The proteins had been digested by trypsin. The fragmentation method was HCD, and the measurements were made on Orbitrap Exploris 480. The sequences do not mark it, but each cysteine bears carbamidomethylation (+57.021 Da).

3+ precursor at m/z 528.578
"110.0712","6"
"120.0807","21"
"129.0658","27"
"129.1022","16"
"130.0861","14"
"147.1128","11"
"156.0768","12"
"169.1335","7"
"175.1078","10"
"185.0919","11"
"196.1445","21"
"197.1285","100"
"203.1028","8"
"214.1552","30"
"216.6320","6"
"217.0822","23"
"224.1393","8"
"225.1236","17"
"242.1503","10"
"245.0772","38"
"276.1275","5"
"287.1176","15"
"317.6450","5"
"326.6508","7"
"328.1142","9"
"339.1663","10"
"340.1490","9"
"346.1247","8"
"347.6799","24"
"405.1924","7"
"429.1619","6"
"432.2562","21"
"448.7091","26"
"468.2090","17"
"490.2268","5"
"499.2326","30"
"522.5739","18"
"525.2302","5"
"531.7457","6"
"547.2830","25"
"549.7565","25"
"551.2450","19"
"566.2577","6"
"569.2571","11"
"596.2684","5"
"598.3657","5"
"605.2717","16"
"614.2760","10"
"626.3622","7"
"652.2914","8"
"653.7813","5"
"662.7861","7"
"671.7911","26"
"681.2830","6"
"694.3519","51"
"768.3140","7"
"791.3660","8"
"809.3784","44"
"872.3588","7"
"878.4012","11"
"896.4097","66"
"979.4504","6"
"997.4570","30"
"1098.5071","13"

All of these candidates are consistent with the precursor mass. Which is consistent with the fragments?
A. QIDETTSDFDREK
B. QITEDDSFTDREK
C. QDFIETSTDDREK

Chosen: A (QIDETTSDFDREK). Matching the b and y ions to the spectrum gives 17 for A, 8 for B and 4 for C.

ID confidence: 0.99
Interpreted peaks:
147.1128 y1 +K
432.2562 y3 +RE
216.6320 y3^2+
547.2830 y4 +D
694.3519 y5 +F
347.6799 y5^2+
809.3784 y6 +D
405.1924 y6^2+
896.4097 y7 +S
448.7091 y7^2+
997.4570 y8 +T
499.2326 y8^2+
1098.5071 y9 +T
549.7565 y9^2+
614.2760 y10^2+ +E
671.7911 y11^2+ +D
242.1503 b2 +QI
129.1022 y1-H2O
130.0861 y1-NH3
791.3660 y6-H2O
878.4012 y7-H2O
979.4504 y8-H2O
490.2268 y8-H2O^2+
605.2717 y10-H2O^2+
662.7861 y11-H2O^2+
224.1393 b2-H2O
225.1236 b2-NH3
339.1663 b3-H2O
340.1490 b3-NH3
468.2090 b4-H2O
569.2571 b5-H2O
872.3588 b8-H2O
214.1552 a2
522.5739 precursor-H2O^3+
175.1078 internal-TT-CO
185.0919 internal-TT-H2O
203.1028 internal-TT
217.0822 internal-DE-CO
245.0772 internal-DE
328.1142 internal-DET-H2O
346.1247 internal-DET
120.0807 imm. F